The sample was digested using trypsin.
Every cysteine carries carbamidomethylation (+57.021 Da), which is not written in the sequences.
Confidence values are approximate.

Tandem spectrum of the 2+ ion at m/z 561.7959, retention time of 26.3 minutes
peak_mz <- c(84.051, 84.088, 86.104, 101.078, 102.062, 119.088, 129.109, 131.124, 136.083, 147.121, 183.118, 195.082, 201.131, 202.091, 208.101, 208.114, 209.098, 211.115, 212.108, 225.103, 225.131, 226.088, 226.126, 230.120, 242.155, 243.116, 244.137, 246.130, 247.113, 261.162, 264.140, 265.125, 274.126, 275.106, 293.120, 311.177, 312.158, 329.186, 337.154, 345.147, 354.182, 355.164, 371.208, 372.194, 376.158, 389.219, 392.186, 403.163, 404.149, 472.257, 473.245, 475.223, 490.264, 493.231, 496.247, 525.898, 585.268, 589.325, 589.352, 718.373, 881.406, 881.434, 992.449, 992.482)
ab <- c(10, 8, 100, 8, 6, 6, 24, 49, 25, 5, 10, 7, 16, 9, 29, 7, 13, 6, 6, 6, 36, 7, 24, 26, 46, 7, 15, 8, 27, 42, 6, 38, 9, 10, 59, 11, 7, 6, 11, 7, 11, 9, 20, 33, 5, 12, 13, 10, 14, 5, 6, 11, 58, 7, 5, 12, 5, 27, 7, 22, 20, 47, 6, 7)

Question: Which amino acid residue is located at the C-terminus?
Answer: K, lysine.

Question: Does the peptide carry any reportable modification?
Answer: No.

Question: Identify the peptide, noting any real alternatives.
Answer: LQYEVTQNK [0.99]

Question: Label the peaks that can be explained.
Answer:
* 372.194 = y3-NH3
* 389.219 = y3
* 472.257 = y4-H2O
* 490.264 = y4
* 496.247 = y8-H2O²⁺
* 589.325 = y5
* 718.373 = y6
* 881.434 = y7
* 992.482 = y8-NH3